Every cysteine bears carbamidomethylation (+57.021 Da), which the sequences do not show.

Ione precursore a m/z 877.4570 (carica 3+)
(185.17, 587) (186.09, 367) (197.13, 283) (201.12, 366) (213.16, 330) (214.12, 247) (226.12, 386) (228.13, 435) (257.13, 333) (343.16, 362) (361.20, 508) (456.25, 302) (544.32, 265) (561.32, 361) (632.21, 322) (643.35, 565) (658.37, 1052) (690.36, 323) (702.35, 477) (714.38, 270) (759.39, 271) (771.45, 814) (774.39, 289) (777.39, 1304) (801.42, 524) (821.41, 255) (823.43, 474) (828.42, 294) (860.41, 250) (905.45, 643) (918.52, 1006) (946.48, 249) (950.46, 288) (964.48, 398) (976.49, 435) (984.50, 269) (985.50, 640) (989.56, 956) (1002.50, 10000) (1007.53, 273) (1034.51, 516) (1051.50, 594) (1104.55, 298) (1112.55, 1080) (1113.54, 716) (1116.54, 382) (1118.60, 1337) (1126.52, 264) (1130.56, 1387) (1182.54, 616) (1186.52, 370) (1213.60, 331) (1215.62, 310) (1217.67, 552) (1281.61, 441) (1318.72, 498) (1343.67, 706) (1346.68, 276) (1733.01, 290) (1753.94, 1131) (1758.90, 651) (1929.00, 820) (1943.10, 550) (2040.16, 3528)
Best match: GQAATTALNAANEVTVEAFLNQQIR (prob. 0.98)
Precursor mass error: +1.2 ppm; Matched intensity: 18%; Bond coverage: 13 of 24; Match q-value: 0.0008
Assigned peaks: 1118.60 [y9]; 658.37 [y5]; 918.52 [y7]; 989.56 [y8]; 771.45 [y6]; 1217.67 [y10]; 1318.72 [y11]; 186.09 [b2]; 257.13 [b3]; 1213.60 [b13]; 828.42 [b9]; 714.38 [b8]; 544.32 [y4]

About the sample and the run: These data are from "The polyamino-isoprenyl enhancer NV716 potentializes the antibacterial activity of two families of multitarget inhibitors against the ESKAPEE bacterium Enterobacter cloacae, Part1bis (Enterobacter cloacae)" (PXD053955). Derived from Enterobacter cloacae. Experimental condition: strain: ATCC 23355; material: cell lysate; extract: streptavidin enrichment of click-labelled proteins. The proteins underwent trypsin digestion. Measurements were performed with Q Exactive Plus as the instrument. These are deconvoluted peaks, so an ion of higher charge, the precursor included, can appear at its 1+ m/z.